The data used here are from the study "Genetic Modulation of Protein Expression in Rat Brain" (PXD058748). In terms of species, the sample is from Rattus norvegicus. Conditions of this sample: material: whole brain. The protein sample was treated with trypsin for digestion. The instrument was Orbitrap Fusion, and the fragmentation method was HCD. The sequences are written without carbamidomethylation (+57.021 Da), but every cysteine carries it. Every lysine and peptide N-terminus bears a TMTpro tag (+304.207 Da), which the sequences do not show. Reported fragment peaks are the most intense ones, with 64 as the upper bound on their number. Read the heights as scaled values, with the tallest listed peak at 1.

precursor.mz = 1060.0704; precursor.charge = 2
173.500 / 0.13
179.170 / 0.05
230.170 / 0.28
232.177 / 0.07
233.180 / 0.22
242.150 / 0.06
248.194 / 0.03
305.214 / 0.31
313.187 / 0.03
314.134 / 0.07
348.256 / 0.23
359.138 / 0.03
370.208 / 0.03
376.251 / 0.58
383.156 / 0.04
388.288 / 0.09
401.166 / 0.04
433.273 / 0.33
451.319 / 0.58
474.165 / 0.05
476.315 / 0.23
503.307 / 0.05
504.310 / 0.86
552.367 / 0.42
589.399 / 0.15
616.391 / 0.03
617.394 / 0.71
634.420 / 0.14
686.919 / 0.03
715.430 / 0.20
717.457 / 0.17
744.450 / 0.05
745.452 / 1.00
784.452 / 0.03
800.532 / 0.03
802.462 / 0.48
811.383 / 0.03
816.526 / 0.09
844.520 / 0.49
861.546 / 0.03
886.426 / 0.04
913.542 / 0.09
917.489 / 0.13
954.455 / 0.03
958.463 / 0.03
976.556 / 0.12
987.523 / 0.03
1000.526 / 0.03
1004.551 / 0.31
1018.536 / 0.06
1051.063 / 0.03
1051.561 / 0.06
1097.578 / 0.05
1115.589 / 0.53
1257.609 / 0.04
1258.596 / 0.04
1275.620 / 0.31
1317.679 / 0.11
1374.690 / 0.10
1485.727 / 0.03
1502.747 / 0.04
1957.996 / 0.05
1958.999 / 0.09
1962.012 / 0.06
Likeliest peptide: AGALQVCPTDSYTK
Reliability: 0.99
Mods: only the fixed ones | Chemical formula: C80[13C]14H153N19[15N]4O29S | Precursor neutral mass: 2118.126 Da
Assigned peaks: 451.319 (y1+), 552.367 (y2+), 715.430 (y3+), 802.462 (y4+), 917.489 (y5+), 1018.536 (y6+), 1115.589 (y7+), 1275.620 (y8+), 1374.690 (y9+), 1502.747 (y10+), 376.251 (b1+), 433.273 (b2+), 504.310 (b3+), 617.394 (b4+), 745.452 (b5+), 844.520 (b6+), 1004.551 (b7+), 1317.679 (b10+), 784.452 (y4-H2O+), 1000.526 (y6-H2O+), 1097.578 (y7-H2O+), 1257.609 (y8-H2O+), 1258.596 (y8-NH3+), 1485.727 (y10-NH3+), 987.523 (b7-NH3+), 348.256 (a1+), 476.315 (a3+), 589.399 (a4+), 717.457 (a5+), 816.526 (a6+), 976.556 (a7+), 1051.063 (prec-H2O++), 1051.561 (prec-NH3++), 242.150 (internal-LQ), 313.187 (internal-ALQ), 314.134 (internal-PTD), 359.138 (internal-CPT), 370.208 (internal-GALQ), 401.166 (internal-PTDS), 474.165 (internal-CPTD), 305.214 (whole tag)